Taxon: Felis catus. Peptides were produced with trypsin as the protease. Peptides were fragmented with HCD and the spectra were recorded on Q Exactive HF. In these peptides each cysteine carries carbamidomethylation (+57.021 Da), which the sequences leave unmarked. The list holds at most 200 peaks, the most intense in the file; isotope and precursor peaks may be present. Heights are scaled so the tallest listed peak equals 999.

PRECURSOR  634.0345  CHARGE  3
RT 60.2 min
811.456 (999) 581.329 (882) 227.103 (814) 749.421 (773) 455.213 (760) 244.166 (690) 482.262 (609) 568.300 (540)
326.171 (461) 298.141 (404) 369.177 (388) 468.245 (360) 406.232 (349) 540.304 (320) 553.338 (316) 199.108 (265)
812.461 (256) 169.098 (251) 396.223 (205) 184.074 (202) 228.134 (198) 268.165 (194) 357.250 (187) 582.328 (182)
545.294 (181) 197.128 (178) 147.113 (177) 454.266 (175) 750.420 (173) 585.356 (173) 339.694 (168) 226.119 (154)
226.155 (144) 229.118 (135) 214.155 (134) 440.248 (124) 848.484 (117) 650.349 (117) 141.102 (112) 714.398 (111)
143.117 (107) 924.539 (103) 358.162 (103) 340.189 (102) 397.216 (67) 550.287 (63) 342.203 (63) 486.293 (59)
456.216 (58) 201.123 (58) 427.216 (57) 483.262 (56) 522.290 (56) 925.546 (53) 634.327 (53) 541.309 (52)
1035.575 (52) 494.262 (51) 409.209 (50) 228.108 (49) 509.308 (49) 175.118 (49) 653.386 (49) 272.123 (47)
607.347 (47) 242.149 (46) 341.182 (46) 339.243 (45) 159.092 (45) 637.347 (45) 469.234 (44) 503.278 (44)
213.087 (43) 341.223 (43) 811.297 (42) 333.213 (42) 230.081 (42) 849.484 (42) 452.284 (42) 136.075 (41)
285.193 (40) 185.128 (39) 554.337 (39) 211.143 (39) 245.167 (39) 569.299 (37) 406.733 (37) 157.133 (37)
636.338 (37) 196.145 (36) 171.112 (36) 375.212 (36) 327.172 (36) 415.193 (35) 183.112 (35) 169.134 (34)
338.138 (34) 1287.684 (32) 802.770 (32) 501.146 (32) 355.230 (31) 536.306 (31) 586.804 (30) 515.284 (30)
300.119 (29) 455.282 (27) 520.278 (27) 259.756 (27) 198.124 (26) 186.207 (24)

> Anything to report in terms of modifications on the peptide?
No, none.

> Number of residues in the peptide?
18 amino acid residues.

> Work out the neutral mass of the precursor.
The calculation (m/z − 1.00728) × 3 returns 1899.082 Da.

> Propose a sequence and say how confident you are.
VPEAALPAVQLPEVELPK
Estimated confidence: 0.99
Also possible: none

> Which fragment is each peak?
{"147.11": "y(1)", "169.13": "a(2)", "197.13": "b(2)", "226.16": "y(2)-18", "244.17": "y(2)", "245.17": "y(2)+i", "268.17": "internal-PAV", "272.12": "internal-EAA", "298.14": "internal-PEA", "326.17": "b(3)", "327.17": "b(3)+i", "340.19": "internal-LPE", "342.20": "internal-VEL", "357.25": "y(3)", "358.16": "internal-EVE", "369.18": "internal-PEAA", "396.22": "internal-PAVQ", "406.23": "y(7)^2", "406.73": "y(7)^2+i", "440.25": "a(5)", "455.21": "internal-PEVE", "456.22": "internal-PEVE+i", "468.25": "b(5)", "482.26": "internal-PEAAL", "483.26": "internal-PEAAL+i", "486.29": "y(4)", "509.31": "internal-PAVQL", "553.34": "a(6)", "554.34": "a(6)+i", "568.30": "internal-PEVEL", "569.30": "internal-PEVEL+i", "581.33": "b(6)", "582.33": "b(6)+i", "585.36": "y(5)", "714.40": "y(6)", "749.42": "b(8)", "750.42": "b(8)+i", "811.46": "y(7)", "812.46": "y(7)+i", "848.48": "b(9)", "849.48": "b(9)+i", "924.54": "y(8)", "925.55": "y(8)+i", "1035.58": "y(9)-17"}

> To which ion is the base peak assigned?
It is y(7) at m/z 811.456: the last 7 residues (PEVELPK), charge 1+.

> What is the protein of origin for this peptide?
PDZ domain-containing protein (PRX, A0ABI8AN13), residues 573 to 590.